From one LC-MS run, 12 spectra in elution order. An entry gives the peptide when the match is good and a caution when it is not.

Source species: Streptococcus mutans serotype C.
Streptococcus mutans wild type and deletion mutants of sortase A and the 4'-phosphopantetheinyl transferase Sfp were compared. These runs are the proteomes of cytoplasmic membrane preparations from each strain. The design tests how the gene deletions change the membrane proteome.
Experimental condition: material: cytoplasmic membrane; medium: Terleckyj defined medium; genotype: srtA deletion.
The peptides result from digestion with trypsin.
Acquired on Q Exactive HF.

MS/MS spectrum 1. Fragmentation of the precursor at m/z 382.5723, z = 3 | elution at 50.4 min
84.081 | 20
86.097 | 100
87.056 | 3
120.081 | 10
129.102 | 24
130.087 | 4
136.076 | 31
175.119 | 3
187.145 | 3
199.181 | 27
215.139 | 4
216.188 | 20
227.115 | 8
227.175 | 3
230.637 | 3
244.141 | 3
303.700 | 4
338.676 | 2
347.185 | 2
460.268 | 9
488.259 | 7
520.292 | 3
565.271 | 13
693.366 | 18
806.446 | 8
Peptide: LILLKENFR
Probability correct: 0.99
Modified residues: none; Precursor mass error: -1.5 ppm; Explained intensity: 66%; Bond coverage: 5 of 8; Protein's organism: Streptococcus mutans; Measured neutral mass: 1144.695 Da; Residues the ladder does not order: E6-F8
Matched peaks:
175.119 → y1
565.271 → y4
693.366 → y5
347.185 → y5^2
806.446 → y6
460.268 → y7^2
227.175 → b2
338.676 → y5-17^2
199.181 → a2
84.081 → imm. K-17
86.097 → imm. L/I
87.056 → imm. N
120.081 → imm. F

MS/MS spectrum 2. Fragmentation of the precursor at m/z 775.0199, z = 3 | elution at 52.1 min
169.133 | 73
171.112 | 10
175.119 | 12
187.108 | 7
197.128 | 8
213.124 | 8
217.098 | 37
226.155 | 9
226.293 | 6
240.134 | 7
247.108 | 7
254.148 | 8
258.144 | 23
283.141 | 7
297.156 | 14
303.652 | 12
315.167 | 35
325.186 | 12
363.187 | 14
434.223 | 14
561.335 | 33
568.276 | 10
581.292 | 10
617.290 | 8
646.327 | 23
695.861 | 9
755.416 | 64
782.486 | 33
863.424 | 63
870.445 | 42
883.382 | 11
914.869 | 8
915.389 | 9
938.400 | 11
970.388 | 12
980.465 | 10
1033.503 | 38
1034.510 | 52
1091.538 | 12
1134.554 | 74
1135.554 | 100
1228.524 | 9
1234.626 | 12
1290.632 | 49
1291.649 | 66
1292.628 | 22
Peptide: LGPVQYEGNHSMM[Oxidation]PGQFASEK
Probability correct: 0.45
Alternative assignments: LGPVQYEGNHSM[Oxidation]MPGQFASEK (prob. 0.45)
The fragments leave the site open.
Protein's organism: Streptococcus mutans; Measured neutral mass: 2322.038 Da
Matched peaks under the best match:
363.187 → y3
434.223 → y4
581.292 → y5
863.424 → y8
1228.524 → y11
914.869 → y16^2
171.112 → b2
258.144 → y2-18
970.388 → y17-17^2

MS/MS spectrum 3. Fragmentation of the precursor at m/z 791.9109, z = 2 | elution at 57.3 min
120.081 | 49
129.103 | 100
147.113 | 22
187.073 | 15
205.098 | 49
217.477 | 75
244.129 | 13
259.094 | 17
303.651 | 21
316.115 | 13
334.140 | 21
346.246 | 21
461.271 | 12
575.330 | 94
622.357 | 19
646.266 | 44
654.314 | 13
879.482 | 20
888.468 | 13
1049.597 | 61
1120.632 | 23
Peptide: FGEEAGLEKFNTIK
Probability correct: 0.99
Modified residues: none; Precursor mass error: +2.1 ppm; Explained intensity: 53%; Bond coverage: 7 of 13; Protein's organism: Streptococcus mutans; Measured neutral mass: 1581.807 Da; Residues the ladder does not order: F1-G2, G6-L7, E8-K9, F10-I13
Matched peaks:
147.113 → y1
622.357 → y5
879.482 → y7
1049.597 → y9
1120.632 → y10
205.098 → b2
334.140 → b3
129.103 → y1-18
316.115 → int. GEE
120.081 → imm. F

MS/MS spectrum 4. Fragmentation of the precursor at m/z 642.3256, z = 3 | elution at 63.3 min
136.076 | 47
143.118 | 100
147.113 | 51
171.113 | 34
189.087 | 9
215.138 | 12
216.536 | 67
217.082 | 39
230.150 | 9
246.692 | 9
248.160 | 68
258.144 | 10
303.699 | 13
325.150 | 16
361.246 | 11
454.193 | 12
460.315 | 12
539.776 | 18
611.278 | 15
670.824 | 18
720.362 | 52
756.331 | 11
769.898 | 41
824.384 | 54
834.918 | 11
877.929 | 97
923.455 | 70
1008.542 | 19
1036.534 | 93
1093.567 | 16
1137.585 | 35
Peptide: GISEVVFDRGGYLYHGR
Probability correct: 0.90
Modified residues: none; Precursor mass error: -2.2 ppm; Explained intensity: 40%; Bond coverage: 6 of 16; Protein's organism: Streptococcus mutans; Measured neutral mass: 1923.955 Da; Residues the ladder does not order: G1-I2, F7-D8, R9-R17
Matched peaks:
539.776 → y9^2
670.824 → y11^2
720.362 → y12^2
769.898 → y13^2
877.929 → y15^2
171.113 → b2
258.144 → b3
143.118 → a2
230.150 → a3
136.076 → imm. Y

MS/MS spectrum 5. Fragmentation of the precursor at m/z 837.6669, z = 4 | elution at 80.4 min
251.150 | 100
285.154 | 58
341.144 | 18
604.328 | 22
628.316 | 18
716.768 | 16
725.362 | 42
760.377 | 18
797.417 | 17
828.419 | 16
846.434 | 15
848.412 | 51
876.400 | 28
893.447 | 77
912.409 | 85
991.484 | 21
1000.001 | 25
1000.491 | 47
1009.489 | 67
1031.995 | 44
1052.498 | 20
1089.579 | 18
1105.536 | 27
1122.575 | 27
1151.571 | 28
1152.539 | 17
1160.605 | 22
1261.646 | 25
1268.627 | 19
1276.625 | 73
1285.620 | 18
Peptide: LPIQYGSSYLYPTISMGAHVSAVPNHQM[Oxidation]NR
Probability correct: 0.60
Measured neutral mass: 3346.638 Da
Matched peaks:
912.409 → y7
1268.627 → y11
876.400 → y16^2
1031.995 → y19^2
846.434 → b8
1009.489 → b9
1122.575 → b10
848.412 → y7-64
1152.539 → y10-17
1000.001 → y19-64^2
828.419 → b8-18
991.484 → b9-18
1105.536 → b10-17
Likely also present: GINLDENSIIDTQIK (2+), giving b3 285.154, y5 604.328, y10 1160.605, b12 1285.620

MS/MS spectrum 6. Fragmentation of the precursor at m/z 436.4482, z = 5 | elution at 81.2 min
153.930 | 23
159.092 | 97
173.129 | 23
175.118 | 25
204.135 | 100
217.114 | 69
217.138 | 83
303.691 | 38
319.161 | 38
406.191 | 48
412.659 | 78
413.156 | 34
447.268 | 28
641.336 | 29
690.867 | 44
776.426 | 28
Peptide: GLGSLTVAVVTRPFGFEGSKR
Probability correct: 0.60
Measured neutral mass: 2177.205 Da
Matched peaks:
175.118 → y1
447.268 → y4
641.336 → y11^2
690.867 → y12^2

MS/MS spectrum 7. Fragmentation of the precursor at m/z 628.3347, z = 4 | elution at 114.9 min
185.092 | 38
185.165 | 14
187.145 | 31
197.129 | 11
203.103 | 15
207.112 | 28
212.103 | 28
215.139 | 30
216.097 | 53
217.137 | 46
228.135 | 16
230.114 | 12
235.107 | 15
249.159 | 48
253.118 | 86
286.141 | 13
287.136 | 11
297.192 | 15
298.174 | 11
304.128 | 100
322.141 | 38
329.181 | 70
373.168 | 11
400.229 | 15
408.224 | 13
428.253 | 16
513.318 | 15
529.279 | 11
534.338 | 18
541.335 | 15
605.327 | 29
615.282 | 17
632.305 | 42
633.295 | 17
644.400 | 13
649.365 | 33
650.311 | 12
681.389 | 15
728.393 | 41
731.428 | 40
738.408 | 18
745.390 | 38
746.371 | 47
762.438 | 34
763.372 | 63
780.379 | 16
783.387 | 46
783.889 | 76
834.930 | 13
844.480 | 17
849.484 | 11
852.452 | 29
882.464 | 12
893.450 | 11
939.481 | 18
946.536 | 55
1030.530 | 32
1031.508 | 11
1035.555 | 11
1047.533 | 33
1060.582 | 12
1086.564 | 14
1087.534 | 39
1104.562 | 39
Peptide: GTYITNLVLTTTQGPGIKVDANSF
Probability correct: 0.90
Modified residues: none; Precursor mass error: +1.3 ppm; Explained intensity: 41%; Bond coverage: 6 of 23; Protein's organism: Streptococcus mutans; Measured neutral mass: 2509.310 Da; Residues the ladder does not order: G1-Y3, I4-N6, L7-Q13, P15-I17, K18-N22, S23-F24
Matched peaks:
253.118 → y2
780.379 → y7
1047.533 → y10
1104.562 → y11
322.141 → b3
650.311 → b6
235.107 → y2-18
763.372 → y7-17
1030.530 → y10-17
1086.564 → y11-18
1087.534 → y11-17
304.128 → b3-18
632.305 → b6-18
633.295 → b6-17
745.390 → b7-18
746.371 → b7-17
212.103 → int. GPG
329.181 → int. ITN

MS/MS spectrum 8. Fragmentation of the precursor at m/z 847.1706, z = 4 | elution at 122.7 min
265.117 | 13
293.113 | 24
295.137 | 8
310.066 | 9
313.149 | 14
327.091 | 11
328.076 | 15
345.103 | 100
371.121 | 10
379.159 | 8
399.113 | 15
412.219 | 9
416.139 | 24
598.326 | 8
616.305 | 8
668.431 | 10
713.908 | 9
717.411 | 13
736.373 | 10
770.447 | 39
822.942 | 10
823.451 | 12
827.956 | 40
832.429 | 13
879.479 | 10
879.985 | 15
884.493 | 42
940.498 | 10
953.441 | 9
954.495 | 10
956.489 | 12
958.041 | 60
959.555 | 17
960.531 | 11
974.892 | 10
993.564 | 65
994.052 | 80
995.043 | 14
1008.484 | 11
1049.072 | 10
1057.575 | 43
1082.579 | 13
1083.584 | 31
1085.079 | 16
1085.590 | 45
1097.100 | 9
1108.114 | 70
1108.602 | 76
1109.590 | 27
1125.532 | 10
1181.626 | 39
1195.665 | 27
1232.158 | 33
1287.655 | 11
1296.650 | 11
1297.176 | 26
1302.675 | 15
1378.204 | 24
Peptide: DNDASQYETFTQAFIDLKNDRINGLLIDR
Probability correct: 0.90
Modified residues: none; Precursor mass error: -1.6 ppm; Explained intensity: 52%; Bond coverage: 13 of 28; Protein's organism: Streptococcus mutans; Measured neutral mass: 3384.653 Da; Residues the ladder does not order: D1-D3, S5-Q6, Y7-E8, K18-R29
Matched peaks:
713.908 → y12^2
770.447 → y13^2
827.956 → y14^2
884.493 → y15^2
958.041 → y16^2
993.564 → y17^2
1057.575 → y18^2
1108.114 → y19^2
1181.626 → y20^2
1232.158 → y21^2
1378.204 → y23^2
345.103 → b3
416.139 → b4
1049.072 → y18-17^2
1287.655 → y22-18^2
327.091 → b3-18
328.076 → b3-17
399.113 → b4-17
265.117 → int. YE-28
293.113 → int. YE
379.159 → int. SQY

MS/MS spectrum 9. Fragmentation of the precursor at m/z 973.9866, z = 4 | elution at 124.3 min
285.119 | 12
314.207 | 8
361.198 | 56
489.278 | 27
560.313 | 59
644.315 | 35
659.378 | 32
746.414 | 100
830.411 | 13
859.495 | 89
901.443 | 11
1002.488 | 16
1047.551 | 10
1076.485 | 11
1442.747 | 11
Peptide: NTSIFIKNEFTFYDEDGKPINFDNALLSVASLNR
Probability correct: 0.60
Measured neutral mass: 3891.917 Da
Matched peaks:
489.278 → y4
560.313 → y5
659.378 → y6
746.414 → y7
859.495 → y8
1047.551 → b9
1442.747 → b12
285.119 → b3-18
314.207 → int. LLS

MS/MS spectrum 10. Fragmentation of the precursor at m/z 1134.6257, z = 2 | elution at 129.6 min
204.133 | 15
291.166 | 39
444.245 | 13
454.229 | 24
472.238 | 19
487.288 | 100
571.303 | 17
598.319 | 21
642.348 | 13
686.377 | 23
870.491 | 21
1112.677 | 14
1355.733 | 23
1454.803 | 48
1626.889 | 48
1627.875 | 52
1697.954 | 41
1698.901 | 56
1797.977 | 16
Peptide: GIETAVATAVDELKAIAQPVSGK
Probability correct: 0.90
Modified residues: none; Precursor mass error: -0.2 ppm; Explained intensity: 77%; Bond coverage: 10 of 22; Protein's organism: Streptococcus mutans; Measured neutral mass: 2267.237 Da; Residues the ladder does not order: G1-A5, T8-A9, D11-K14, A15-I16, A17-Q18, P19-V20, G22-K23
Matched peaks:
204.133 → y2
291.166 → y3
487.288 → y5
686.377 → y7
870.491 → y9
1355.733 → y13
1454.803 → y14
1626.889 → y16
1697.954 → y17
472.238 → b5
571.303 → b6
642.348 → b7
598.319 → y6-17
454.229 → b5-18
444.245 → a5

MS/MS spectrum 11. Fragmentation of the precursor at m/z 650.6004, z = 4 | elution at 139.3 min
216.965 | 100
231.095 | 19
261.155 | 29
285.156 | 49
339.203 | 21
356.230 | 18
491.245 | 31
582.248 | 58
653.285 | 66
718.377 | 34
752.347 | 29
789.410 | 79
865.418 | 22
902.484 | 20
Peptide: LGNVLFGDWKDIEPLLANLTENK
Probability correct: 0.90
Modified residues: none; Precursor mass error: +1.2 ppm; Explained intensity: 45%; Bond coverage: 6 of 22; Protein's organism: Streptococcus mutans; Measured neutral mass: 2598.372 Da; Residues the ladder does not order: L1-N3, V4-L15, N18-L19, T20-E21, N22-K23
Matched peaks:
261.155 → y2
491.245 → y4
718.377 → y6
789.410 → y7
902.484 → y8
285.156 → b3
231.095 → int. TE

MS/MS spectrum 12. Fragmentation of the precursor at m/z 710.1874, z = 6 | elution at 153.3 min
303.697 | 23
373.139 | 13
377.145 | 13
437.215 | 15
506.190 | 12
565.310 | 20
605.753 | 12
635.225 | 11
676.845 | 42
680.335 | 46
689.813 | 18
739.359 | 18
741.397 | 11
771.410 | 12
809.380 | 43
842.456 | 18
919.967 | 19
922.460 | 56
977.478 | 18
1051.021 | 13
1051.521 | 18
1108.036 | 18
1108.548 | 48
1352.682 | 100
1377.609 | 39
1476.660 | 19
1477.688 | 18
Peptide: DFNEEIASVEKDVLPIIENFDTQEKPFSVLEDKFDR
Probability correct: 0.90
Modified residues: none; Precursor mass error: -1.0 ppm; Explained intensity: 77%; Bond coverage: 15 of 35; Protein's organism: Streptococcus mutans; Measured neutral mass: 4255.081 Da; Residues the ladder does not order: D1-N3, I6-D12, V13-E18, T22-K25, P26-F27, S28-V29, F34-R36
Matched peaks:
437.215 → y3
565.310 → y4
680.335 → y5
809.380 → y6
922.460 → y7
1108.548 → y9
1352.682 → y11
676.845 → y11^2
919.967 → y15^2
977.478 → y16^2
1051.021 → y17^2
1108.036 → y18^2
377.145 → b3
506.190 → b4
635.225 → b5
1377.609 → b12
1051.521 → y17^2 13C